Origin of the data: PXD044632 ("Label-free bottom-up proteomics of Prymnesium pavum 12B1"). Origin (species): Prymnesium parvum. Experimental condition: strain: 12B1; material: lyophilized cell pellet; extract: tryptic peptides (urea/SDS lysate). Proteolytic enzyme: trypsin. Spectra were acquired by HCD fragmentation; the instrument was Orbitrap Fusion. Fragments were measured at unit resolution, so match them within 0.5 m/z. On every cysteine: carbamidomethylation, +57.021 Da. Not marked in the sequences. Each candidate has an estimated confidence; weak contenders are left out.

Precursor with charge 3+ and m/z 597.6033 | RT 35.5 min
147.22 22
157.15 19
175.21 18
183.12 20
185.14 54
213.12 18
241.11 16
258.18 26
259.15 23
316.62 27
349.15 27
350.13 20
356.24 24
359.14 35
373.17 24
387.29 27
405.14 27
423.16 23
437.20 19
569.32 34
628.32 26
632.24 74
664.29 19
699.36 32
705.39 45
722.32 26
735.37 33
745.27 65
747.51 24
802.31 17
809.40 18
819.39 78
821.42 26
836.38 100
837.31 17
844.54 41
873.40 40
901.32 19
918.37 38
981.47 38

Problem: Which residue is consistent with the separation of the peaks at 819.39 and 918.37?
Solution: The gap is 98.98, which matches valine (V), residue mass 99.07.

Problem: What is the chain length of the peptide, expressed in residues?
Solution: The peptide has 16 residues.

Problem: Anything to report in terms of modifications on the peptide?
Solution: Yes. Present: oxidation on M3 and oxidation on M4.

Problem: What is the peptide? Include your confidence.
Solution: AHM(+15.99)M(+15.99)EIQVNGGSVEEK
Assignment confidence: high

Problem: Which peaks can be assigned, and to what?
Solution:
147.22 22 y1
157.15 19 unassigned
175.21 18 unassigned
183.12 20 unassigned
185.14 54 unassigned
213.12 18 unassigned
241.11 16 unassigned
258.18 26 y2-H2O
259.15 23 unassigned
316.62 27 b5^2
349.15 27 unassigned
350.13 20 unassigned
356.24 24 b3
359.14 35 unassigned
373.17 24 b6^2
387.29 27 y3-H2O
405.14 27 y3
423.16 23 unassigned
437.20 19 b7^2
569.32 34 unassigned
628.32 26 unassigned
632.24 74 b5
664.29 19 unassigned
699.36 32 unassigned
705.39 45 y7
722.32 26 unassigned
735.37 33 unassigned
745.27 65 b6
747.51 24 unassigned
802.31 17 unassigned
809.40 18 unassigned
819.39 78 y8
821.42 26 unassigned
836.38 100 unassigned
837.31 17 unassigned
844.54 41 unassigned
873.40 40 b7
901.32 19 unassigned
918.37 38 y9
981.47 38 unassigned

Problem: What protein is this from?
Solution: 60S ribosomal protein L3 (AB1Y20_021174, A0AB34JLI9), residues 176 to 191.

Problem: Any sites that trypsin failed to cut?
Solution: It has none.